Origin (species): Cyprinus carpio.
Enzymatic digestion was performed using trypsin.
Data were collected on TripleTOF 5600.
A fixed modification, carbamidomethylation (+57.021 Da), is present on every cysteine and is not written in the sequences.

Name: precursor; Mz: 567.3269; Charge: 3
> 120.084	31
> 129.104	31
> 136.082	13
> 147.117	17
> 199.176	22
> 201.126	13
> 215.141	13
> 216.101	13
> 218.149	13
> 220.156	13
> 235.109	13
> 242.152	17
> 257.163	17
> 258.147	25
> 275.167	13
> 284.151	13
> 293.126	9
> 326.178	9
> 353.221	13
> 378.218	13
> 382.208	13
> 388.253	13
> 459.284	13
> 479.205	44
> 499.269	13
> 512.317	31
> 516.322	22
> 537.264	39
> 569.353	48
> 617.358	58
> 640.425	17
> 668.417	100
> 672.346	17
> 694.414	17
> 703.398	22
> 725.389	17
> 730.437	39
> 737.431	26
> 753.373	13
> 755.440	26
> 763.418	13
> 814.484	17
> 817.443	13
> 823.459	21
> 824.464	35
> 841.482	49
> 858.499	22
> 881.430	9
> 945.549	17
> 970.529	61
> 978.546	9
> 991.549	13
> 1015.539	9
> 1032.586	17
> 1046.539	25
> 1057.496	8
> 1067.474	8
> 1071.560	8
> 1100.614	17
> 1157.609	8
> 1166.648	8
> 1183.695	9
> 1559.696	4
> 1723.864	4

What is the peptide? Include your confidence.
LRLEGVSSQLTQLQK, probability 0.99

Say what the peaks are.
y(2)-NH3+	258.147
y(2)+	275.167
b(7)++	378.218
y(3)+	388.253
b(4)+	512.317
y(4)+	516.322
y(5)+	617.358
b(6)+	668.417
y(6)+	730.437
b(7)-H2O+	737.431
b(7)+	755.440
b(8)-H2O+	824.464
y(7)-NH3+	841.482
y(7)+	858.499
y(8)+	945.549
b(9)+	970.529
y(9)-NH3+	1015.539
y(9)+	1032.586
b(11)-H2O+	1166.648

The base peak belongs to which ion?
The signal at m/z 668.417 corresponds to b(6)+, namely the first 6 residues (LRLEGV), charge 1+.

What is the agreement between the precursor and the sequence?
Against the calculated m/z of 567.3282, the error is -2.3 ppm.

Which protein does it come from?
Lamin-A-like (LOC109094578, A0A8C1KQR6), residues 293 to 307.